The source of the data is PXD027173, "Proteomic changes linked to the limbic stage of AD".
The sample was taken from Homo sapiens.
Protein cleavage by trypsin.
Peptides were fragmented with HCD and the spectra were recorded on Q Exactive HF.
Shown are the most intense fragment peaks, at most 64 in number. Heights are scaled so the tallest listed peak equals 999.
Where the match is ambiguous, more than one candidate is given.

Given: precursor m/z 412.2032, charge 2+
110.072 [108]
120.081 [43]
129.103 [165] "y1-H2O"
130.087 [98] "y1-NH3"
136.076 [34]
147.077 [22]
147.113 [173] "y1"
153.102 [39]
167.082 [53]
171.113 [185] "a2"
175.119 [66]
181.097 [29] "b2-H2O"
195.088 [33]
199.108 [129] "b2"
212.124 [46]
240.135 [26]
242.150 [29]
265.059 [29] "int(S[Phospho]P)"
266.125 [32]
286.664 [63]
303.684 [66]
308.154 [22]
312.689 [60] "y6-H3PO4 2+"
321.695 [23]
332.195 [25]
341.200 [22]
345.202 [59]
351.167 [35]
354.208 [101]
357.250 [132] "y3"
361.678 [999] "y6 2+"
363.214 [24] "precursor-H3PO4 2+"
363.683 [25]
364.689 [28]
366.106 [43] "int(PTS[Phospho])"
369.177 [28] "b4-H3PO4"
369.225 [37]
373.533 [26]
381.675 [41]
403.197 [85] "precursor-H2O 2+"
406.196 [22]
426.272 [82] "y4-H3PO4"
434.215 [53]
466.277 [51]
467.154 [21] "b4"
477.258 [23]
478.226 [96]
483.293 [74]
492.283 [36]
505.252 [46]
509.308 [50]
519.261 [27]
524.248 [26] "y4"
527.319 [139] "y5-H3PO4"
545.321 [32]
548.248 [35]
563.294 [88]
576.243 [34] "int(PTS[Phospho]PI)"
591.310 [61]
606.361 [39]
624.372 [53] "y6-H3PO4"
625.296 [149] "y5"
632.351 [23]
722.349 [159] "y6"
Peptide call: TPTS[Phospho]PIK, probability 0.90 / TPTS[Phospho]PLK, probability 0.05
The sequence fits with Ile and with Leu.
Mods: phosphorylation on S4
Chemical formula: C33H59N8O14P
Explained intensity: 61%
Cleavages seen: 5 of 6
Measured neutral mass: 822.392 Da
Order not fixed by the main ion series: P5-I6